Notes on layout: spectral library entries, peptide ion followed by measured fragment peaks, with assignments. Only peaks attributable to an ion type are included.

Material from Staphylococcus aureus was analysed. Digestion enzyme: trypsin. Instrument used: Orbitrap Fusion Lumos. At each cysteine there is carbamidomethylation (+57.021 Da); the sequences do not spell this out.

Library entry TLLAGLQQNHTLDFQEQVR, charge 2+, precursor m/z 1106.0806
1. 2211.1470/999 <precursor>
2. 806.4156/764 <y6>
3. 1272.6310/756 <y10>
4. 1135.5719/722 <y9>
5. 1812.8921/713 <y15>
6. 1883.9257/664 <y16>
7. 1386.6698/621 <y11>
8. 1642.7854/547 <y13>
9. 1514.7311/527 <y12>
10. 1034.5250/460 <y8>
11. 1625.7668/417 <y13-17>
12. 1997.0116/396 <y17>
13. 921.4427/351 <y7>
14. 1497.7086/337 <y12-17>
15. 215.1387/281 <b2>
16. 1795.8746/250 <y15-17>
17. 1624.7754/203 <y13-18>
18. 1979.9940/198 <y17-17>
19. 1866.9121/193 <y16-17>
20. 187.1438/180 <a2>
21. 1755.8698/170 <y14>
22. 328.2234/157 <b3>
23. 1369.6453/135 <y11-17>
24. 456.2818/132 <b5>
25. 1496.7255/128 <y12-18>
26. 659.3459/127 <y5>
27. 402.2457/124 <y3>
28. 438.2708/122 <b5-18>
29. 175.1186/105 <y1>
30. 531.2885/95 <y4>
31. 1405.7443/80 <b13>
32. 242.1495/77 <int LQ>
33. 1177.6295/75 <b11>
34. 1076.5840/62 <b10>
35. 569.3653/61 <b6>
36. 428.2871/60 <a5>
37. 551.3567/55 <b6-18>
38. 541.3711/53 <a6>
39. 1117.5642/52 <y9-18>
40. 370.2087/44 <int LQQ>
41. 749.3626/44 <y12-17^2>
42. 1368.6737/38 <y11-18>
43. 274.1872/38 <y2>
44. 310.2115/35 <b3-18>
45. 904.4188/34 <y7-17>
Probability: 99%